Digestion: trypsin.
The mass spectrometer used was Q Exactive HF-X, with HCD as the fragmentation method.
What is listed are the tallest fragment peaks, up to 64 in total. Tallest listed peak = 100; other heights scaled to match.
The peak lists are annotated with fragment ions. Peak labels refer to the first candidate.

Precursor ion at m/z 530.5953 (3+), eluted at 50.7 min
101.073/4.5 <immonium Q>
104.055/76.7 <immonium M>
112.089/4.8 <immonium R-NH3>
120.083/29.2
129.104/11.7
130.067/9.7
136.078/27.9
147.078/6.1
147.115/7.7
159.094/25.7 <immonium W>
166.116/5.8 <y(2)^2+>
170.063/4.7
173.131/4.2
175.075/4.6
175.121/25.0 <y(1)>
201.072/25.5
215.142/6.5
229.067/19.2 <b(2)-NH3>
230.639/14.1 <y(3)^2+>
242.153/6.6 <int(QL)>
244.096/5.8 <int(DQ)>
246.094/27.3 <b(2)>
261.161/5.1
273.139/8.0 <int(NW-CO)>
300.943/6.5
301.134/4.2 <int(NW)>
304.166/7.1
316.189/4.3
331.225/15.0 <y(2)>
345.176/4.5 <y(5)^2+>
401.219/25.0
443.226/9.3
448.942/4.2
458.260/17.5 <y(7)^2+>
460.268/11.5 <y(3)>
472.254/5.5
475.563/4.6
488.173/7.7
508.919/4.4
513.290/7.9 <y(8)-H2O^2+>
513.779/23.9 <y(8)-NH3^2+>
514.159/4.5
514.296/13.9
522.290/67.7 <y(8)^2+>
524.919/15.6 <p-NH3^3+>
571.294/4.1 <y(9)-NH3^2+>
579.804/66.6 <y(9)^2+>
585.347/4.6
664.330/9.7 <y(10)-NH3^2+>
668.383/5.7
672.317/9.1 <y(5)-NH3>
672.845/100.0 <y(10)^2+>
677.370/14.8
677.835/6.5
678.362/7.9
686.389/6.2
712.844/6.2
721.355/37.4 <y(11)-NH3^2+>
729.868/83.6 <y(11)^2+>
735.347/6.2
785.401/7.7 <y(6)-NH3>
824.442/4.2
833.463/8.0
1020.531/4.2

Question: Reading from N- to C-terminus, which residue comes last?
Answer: R (arginine).

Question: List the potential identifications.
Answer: MNWDQLLNDERR (near certain)

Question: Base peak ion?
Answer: That's y(10)^2+ at m/z 672.845, in other words the last 10 residues (WDQLLNDERR), charge 2+.

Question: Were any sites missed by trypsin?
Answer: Yes, 1: after R11.

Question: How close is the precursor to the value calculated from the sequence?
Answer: m/z calculated: 530.5878. Resulting error: +14.1 ppm.